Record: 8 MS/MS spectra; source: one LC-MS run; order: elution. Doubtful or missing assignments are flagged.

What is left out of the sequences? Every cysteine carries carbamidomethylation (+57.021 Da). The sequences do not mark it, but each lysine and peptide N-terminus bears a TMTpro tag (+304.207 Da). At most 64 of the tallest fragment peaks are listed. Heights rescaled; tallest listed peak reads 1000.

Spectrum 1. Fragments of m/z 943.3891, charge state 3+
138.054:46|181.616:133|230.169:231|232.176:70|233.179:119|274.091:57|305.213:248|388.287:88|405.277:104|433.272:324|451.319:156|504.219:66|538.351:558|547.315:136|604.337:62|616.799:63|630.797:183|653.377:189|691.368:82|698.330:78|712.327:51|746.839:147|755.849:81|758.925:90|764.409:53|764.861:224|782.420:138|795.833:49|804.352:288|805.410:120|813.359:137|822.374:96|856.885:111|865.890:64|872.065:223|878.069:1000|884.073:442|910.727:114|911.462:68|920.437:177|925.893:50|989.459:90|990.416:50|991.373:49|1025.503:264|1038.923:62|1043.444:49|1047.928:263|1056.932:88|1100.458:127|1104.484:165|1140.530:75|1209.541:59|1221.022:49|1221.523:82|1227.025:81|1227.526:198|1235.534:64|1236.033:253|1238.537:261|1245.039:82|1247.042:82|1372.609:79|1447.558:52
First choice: QNGSNDS[+79.9663]DRYS[+79.9663]DNEEDSK (prob. 99%)
Share of listed intensity explained: 41%
Identified fragments: 538.351 = y_2, 433.272 = b_1, 1025.503 = y_6, 305.213 = whole tag, 764.861 = y_10-98^2, 653.377 = y_3, 630.797 = b_9-98^2, 920.437 = b_6, 1104.484 = b_8-98, 451.319 = y_1, 782.420 = y_4, 547.315 = b_2, 805.410 = b_5, 910.727 = p-98^3, 405.277 = a_1, 822.374 = y_11-98^2, 989.459 = b_7-98, 691.368 = b_4, 1372.609 = y_9-98, 1140.530 = y_7, 911.462 = y_5, 604.337 = b_3, 1209.541 = y_8-98, 764.409 = y_4-18, 712.327 = b_10-98^2, 795.833 = b_11-98^2

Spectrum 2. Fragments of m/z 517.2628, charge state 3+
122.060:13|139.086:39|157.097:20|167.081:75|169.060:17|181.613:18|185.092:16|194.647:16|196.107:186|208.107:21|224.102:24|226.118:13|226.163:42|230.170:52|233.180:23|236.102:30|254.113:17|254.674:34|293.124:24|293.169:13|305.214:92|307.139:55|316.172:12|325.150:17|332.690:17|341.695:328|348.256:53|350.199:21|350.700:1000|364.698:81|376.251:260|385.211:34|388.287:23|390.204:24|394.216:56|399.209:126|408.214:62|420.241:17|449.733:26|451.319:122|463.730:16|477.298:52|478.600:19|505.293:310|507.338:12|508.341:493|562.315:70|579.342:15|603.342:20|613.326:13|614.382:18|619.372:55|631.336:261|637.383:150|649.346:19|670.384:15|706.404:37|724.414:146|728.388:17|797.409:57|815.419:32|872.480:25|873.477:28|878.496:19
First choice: AEGS[+79.9663]PSEGK (prob. 99%)
Share of listed intensity explained: 47%
Identified fragments: 508.341 = y_2, 505.293 = b_2, 631.336 = b_4-98, 376.251 = b_1, 637.383 = y_3, 724.414 = y_4, 451.319 = y_1, 305.214 = whole tag, 167.081 = int. PS-18, 562.315 = b_3, 619.372 = y_3-18, 348.256 = a_1, 477.298 = a_2, 226.163 = y_1^2, 706.404 = y_4-18, 254.674 = y_2^2, 815.419 = b_6-98, 157.097 = int. PS-28, 728.388 = b_5-98, 185.092 = int. PS

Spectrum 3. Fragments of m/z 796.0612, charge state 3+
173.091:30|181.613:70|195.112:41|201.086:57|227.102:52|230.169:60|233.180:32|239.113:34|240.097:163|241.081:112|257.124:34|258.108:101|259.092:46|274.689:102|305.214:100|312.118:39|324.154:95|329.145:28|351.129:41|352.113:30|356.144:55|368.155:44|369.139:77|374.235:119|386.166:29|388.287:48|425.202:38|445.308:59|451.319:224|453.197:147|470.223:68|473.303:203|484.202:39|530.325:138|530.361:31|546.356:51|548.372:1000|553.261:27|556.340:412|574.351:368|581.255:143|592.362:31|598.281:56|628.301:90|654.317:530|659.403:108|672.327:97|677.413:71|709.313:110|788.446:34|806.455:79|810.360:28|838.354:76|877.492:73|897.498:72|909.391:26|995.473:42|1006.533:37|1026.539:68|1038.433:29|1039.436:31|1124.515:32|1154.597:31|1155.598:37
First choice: S[+79.9663]VTPPEEQQEAEEPK (prob. 95%)
Share of listed intensity explained: 74%
Identified fragments: 548.372 = y_2, 654.317 = b_3-18, 574.351 = b_3-98, 451.319 = y_1, 473.303 = b_2-98, 240.097 = int. EQ-18, 453.197 = int. PPEE, 581.255 = int. PPEEQ, 241.081 = int. EE-18, 709.313 = int. PPEEQQ, 659.403 = y_3-18, 274.689 = y_2^2, 258.108 = int. EQ, 305.214 = whole tag, 672.327 = b_3, 324.154 = int. PPE, 806.455 = y_4, 877.492 = y_5, 897.498 = b_6-98, 677.413 = y_3, 1026.539 = b_7-98, 201.086 = int. EA, 356.144 = int. PEE, 227.102 = int. PE, 259.092 = int. EE, 368.155 = int. EQQ-18, 995.473 = b_6, 195.112 = int. PP, 484.202 = int. PEEQ, 425.202 = int. TPPE, 1006.533 = y_6, 1155.598 = b_8-98+i, 257.124 = int. QQ, 788.446 = y_4-18, 1124.515 = b_7, 1154.597 = b_8-98, 530.361 = y_2-18, 173.091 = int. EA-28, 386.166 = int. EQQ, 329.145 = int. QEA

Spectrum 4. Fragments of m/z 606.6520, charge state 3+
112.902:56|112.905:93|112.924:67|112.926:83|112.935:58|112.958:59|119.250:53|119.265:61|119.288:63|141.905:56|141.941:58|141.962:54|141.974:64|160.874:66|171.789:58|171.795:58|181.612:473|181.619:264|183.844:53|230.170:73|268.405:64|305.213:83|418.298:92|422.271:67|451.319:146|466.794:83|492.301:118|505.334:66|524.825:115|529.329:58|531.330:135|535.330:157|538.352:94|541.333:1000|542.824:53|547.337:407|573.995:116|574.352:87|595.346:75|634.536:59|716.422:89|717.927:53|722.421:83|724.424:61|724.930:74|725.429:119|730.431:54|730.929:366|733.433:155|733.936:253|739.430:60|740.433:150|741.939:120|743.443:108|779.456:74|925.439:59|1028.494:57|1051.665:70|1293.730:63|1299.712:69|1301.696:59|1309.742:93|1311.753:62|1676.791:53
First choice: LSS[+79.9663]LRAS[+79.9663]TSK (prob. 50%) or LSS[+79.9663]LRAST[+79.9663]SK (prob. 35%) or another sequence or form (prob. 15%)
Too few site-determining ions to place the modification firmly.
Identified fragments (first sequence): 451.319 = y_1, 573.995 = p-98^3, 524.825 = y_7-98^2, 538.352 = y_2, 418.298 = b_1, 574.352 = b_3-98, 305.213 = whole tag, 779.456 = y_5-98, 422.271 = b_5-98^2, 505.334 = b_2

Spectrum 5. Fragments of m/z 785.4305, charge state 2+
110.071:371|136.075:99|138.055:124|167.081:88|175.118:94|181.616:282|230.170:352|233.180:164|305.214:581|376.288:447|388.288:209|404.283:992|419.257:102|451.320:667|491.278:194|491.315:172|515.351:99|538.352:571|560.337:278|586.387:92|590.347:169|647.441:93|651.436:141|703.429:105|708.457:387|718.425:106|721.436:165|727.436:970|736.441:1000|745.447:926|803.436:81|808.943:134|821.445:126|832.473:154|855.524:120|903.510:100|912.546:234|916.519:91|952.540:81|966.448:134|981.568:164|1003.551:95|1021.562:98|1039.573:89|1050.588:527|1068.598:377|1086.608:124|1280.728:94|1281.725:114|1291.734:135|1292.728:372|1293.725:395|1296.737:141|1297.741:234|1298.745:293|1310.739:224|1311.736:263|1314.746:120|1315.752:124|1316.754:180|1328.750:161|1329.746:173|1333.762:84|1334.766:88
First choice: VSS[+79.9663]GFGLSK (prob. 99%)
Share of listed intensity explained: 40%
Identified fragments: 736.441 = p-98^2, 404.283 = b_1, 451.320 = y_1, 305.214 = whole tag, 538.352 = y_2, 376.288 = a_1, 708.457 = y_4, 1068.598 = y_8-98, 560.337 = b_3-98, 912.546 = y_6, 491.315 = b_2, 981.568 = y_7-98, 651.436 = y_3, 821.445 = b_6-98, 855.524 = y_5, 419.257 = y_5-18^2, 1021.562 = b_8-98

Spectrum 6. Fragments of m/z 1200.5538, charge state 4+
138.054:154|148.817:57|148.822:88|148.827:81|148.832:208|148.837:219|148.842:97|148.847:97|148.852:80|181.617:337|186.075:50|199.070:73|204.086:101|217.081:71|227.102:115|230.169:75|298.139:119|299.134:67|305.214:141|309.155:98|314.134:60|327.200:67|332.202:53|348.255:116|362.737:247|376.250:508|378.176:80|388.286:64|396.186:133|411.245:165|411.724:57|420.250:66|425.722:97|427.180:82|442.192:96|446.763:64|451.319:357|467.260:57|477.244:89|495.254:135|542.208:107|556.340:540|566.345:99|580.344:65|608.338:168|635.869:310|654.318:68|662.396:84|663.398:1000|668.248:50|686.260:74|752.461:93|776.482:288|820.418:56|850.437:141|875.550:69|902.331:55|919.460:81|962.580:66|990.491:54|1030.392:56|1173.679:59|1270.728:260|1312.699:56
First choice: APT[+79.9663]PVSASSEVSPESQEDSETPAEEDSGSEQPPNSVLPDK (prob. 90%)
Share of listed intensity explained: 65%; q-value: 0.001
Identified fragments: 663.398 = y_3, 556.340 = b_3-98, 376.250 = b_1, 451.319 = y_1, 635.869 = y_9^2, 776.482 = y_4, 1270.728 = y_9, 608.338 = int. PPNSVL, 850.437 = b_5, 305.214 = whole tag, 495.254 = int. PPNSV, 396.186 = int. PPNS, 298.139 = int. PAE, 348.255 = a_1, 227.102 = int. PE, 542.208 = int. PAEED, 566.345 = y_2, 309.155 = int. PPN, 442.192 = int. PESQ, 752.461 = b_5-98, 427.180 = int. PAEE, 919.460 = b_6-18, 686.260 = int. PESQED, 199.070 = int. SE-18, 217.081 = int. SE, 875.550 = y_5, 654.318 = b_3, 299.134 = int. PNS, 962.580 = y_6, 314.134 = int. SPE, 1173.679 = y_8, 1312.699 = b_11-98, 990.491 = b_7-18, 332.202 = y_3^2

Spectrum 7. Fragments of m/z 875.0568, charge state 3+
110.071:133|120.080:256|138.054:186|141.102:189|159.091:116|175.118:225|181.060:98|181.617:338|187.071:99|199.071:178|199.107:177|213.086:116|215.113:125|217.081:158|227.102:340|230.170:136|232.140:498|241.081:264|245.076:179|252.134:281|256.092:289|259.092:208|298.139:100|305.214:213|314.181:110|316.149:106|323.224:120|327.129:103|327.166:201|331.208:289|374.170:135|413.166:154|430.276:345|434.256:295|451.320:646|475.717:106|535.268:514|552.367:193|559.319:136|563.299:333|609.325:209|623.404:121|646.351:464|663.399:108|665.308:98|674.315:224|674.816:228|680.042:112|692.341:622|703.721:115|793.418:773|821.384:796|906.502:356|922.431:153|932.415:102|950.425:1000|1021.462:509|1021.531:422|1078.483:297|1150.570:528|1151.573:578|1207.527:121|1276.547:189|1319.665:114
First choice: EEEEEAGES[+79.9663]VEDIFSEVVGR (prob. 99%)
Share of listed intensity explained: 65%; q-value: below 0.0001
Identified fragments: 950.425 = b_5, 821.384 = b_4, 793.418 = y_7, 692.341 = b_3, 1151.573 = y_10+i, 1150.570 = y_10, 1021.462 = b_6, 232.140 = y_2, 646.351 = y_6, 1021.531 = y_9, 906.502 = y_8, 430.276 = y_4, 563.299 = b_2, 1078.483 = b_7, 434.256 = b_1, 331.208 = y_3, 241.081 = int. EE-18, 120.080 = imm F, 175.118 = y_1, 305.214 = whole tag, 259.092 = int. EE, 1276.547 = b_9-98, 245.076 = int. ED, 199.071 = int. SE-18, 217.081 = int. SE, 922.431 = a_5, 559.319 = y_5, 215.113 = y_2-17, 1207.527 = b_8, 314.181 = y_3-17, 316.149 = int. SEV, 932.415 = b_5-18, 298.139 = int. SEV-18, 187.071 = int. GE

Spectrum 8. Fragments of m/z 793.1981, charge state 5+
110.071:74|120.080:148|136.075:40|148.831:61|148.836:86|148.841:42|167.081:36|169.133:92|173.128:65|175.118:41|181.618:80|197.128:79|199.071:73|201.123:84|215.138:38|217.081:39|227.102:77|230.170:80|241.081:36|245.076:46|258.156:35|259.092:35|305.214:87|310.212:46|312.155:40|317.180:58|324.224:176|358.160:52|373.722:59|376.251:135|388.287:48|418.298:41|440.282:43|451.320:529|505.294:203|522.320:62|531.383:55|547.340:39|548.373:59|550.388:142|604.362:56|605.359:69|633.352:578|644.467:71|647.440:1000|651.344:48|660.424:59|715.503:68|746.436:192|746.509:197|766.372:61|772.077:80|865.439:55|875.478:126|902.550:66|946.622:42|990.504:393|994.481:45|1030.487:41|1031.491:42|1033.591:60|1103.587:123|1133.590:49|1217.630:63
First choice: AEQIEDINNTGTESASEEGDDS[+79.9663]LLITVVPVK (prob. 20%) or AEQIEDINNTGTESAS[+79.9663]EEGDDSLLITVVPVK (prob. 20%) or AEQIEDINNTGTES[+79.9663]ASEEGDDSLLITVVPVK (prob. 20%) or AEQIEDINNT[+79.9663]GTESASEEGDDSLLITVVPVK (prob. 15%) or another sequence or form (prob. 25%)
Too few site-determining ions to place the modification firmly.
Identified fragments (first sequence): 647.440 = y_3, 633.352 = b_3, 451.320 = y_1, 990.504 = b_6, 505.294 = b_2, 746.509 = y_4, 746.436 = b_4, 324.224 = y_3^2, 550.388 = y_2, 376.251 = b_1, 875.478 = b_5, 1103.587 = b_7, 169.133 = int. VP-28, 305.214 = whole tag, 201.123 = int. TV, 197.128 = int. VP, 199.071 = int. ES-18, 605.359 = a_3, 173.128 = int. TV-28, 1217.630 = b_8, 358.160 = int. IED, 245.076 = int. ED, 946.622 = y_6, 217.081 = int. ES, 215.138 = int. IT, 241.081 = int. EE-18, 259.092 = int. EE

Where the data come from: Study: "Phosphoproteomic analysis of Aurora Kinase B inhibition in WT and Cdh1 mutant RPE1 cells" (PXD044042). Organism(s): Homo sapiens. Urea lysis, reduction/alkylation, LysC/trypsin digestion, TMT16 labelling, pooling, Fe-NTA phosphopeptide enrichment, StageTip desalting; hrMS2 on Orbitrap Eclipse (flow-through fractionated by basic reverse phase for RTS-SPS-MS3). The sample: strain: RPE1; material: cells; tmt mix: wild type and Cdh1 mutant, barasertib and untreated. The digesting enzyme was trypsin. Fragmentation was carried out by HCD, with Orbitrap Eclipse as the instrument.